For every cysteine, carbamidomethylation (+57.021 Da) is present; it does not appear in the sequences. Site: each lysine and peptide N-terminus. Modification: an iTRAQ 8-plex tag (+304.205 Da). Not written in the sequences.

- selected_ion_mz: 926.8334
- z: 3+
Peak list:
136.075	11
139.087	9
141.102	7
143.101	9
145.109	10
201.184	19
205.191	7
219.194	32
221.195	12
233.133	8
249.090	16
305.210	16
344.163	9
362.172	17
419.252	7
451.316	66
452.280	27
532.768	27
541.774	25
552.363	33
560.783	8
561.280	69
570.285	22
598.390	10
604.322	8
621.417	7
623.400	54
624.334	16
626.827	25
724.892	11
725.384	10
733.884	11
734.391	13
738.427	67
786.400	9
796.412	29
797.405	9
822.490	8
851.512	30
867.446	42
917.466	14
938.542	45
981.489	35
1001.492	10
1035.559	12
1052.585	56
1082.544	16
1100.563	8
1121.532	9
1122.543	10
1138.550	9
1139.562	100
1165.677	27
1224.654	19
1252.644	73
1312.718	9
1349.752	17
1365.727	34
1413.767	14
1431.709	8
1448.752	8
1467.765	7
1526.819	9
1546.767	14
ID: FGDTAANTGILTM(ox)LNSLDATK
Chance of being right: 99%
Could also be: -
Mods: oxidation on M13 | Precursor error: +1.9 ppm | Matched intensity: 66% | Bond coverage: 19 of 20 | From protein: Uncharacterized protein (PTTT1_LOCUS8415, A0A8J9SQ22) | Residues: 43-63 | Protein's organism: Phaeodactylum tricornutum | Observed mass: 2777.478 Da
Annotation:
1139.56 → b9
1252.64 → b10
738.43 → y4
451.32 → y1
1052.59 → y7
623.40 → y3
938.54 → y6
867.45 → b6
981.49 → b7
1365.73 → b11
552.36 → y2
851.51 → y5
796.41 → b5
452.28 → b1
1165.68 → y8
1224.65 → a10
362.17 → int LTM(ox)
1349.75 → y10-CH4SO
305.21 → cleaved tag
1082.54 → b8
249.09 → int TM(ox)
624.33 → b3
1413.77 → y10
1035.56 → y7-NH3
1122.54 → b9-NH3
725.38 → b4
344.16 → int LTM(ox)-H2O
1312.72 → y9
1526.82 → y11
1448.75 → b12-H2O

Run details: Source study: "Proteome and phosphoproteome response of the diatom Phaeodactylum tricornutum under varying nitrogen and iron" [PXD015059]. Sample: Phaeodactylum tricornutum. Trypsin digestion, iTRAQ 8-plex labelling, fractionation, IMAC phosphopeptide enrichment for phospho runs, LC-MS/MS on LTQ Orbitrap Velos or Velos Pro. Sample conditions: material: cells. Proteolytic enzyme: trypsin. These spectra were measured on LTQ Orbitrap Velos.